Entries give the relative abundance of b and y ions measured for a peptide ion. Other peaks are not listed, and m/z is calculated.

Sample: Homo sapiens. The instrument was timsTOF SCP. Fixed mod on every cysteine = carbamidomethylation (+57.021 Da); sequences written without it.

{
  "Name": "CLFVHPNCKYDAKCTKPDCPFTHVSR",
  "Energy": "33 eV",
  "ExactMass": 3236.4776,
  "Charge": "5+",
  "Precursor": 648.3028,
  "mz_values": [262.151,274.122,361.219,373.701,421.190,422.227,498.278,502.243,520.259,599.326,608.282,657.318,746.394,802.869,843.447,868.413,1003.478,1041.480,1215.557],
  "intensity_values": [61,55,52,62,76,77,56,100,30,40,62,16,30,37,74,48,35,18,42],
  "ion": ["y2","b2","y3","y6 2+","b3","y7 2+","y4","y8 2+","b4","y5","y10 2+","b5","y6","y13 2+","y7","b7","y8","y17 2+","y10"]
}

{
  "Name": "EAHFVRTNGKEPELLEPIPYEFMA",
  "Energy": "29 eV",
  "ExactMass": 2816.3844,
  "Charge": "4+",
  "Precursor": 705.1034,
  "mz_values": [221.095,485.214,497.206,757.323,925.973,1031.042],
  "intensity_values": [92,90,47,96,100,60],
  "ion": ["y2","b4","y4","y6","b16 2+","b18 2+"]
}

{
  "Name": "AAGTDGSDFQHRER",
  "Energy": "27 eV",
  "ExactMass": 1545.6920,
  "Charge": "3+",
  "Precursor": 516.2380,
  "mz_values": [436.728,460.263,494.241,566.268,622.276,623.782,674.305,702.816,738.335,872.449,987.476],
  "intensity_values": [85,34,45,100,53,86,42,66,69,19,22],
  "ion": ["y6 2+","y3","y7 2+","y9 2+","b12 2+","y10 2+","y11 2+","y12 2+","y13 2+","y6","y7"]
}

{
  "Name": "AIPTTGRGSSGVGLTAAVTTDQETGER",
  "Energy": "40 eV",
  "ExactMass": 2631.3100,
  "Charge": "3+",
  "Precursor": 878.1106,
  "mz_values": [361.183,417.683,462.231,518.731,591.273,627.844,639.302,678.367,713.886,719.332,746.368,749.405,798.939,834.359,841.453,849.463,935.406,985.506,1036.454,1084.575,1135.523,1141.596,1206.560,1497.802],
  "intensity_values": [35,100,70,67,52,72,97,73,77,62,40,74,83,38,70,42,62,49,24,12,67,28,12,10],
  "ion": ["y3","y7 2+","y4","y9 2+","y5","b14 2+","y12 2+","b15 2+","b16 2+","y6","y14 2+","b17 2+","b18 2+","y7","b9","b19 2+","y8","b11","y9","b12","y10","b13","y11","b17"]
}

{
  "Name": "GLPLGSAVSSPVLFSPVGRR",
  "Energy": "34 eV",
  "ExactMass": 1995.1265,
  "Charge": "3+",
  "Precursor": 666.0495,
  "mz_values": [268.166,331.220,336.201,381.250,409.735,525.303,584.363,651.370,700.904,736.423,779.939,808.449,818.463,864.991,869.473,913.518,931.547],
  "intensity_values": [20,14,24,29,23,3,24,30,18,23,24,100,7,45,3,9,17],
  "ion": ["b3","y2","y6 2+","b4","y7 2+","b6","y5","y12 2+","y13 2+","y14 2+","y15 2+","y16 2+","y7","y17 2+","b10","y18 2+","y8"]
}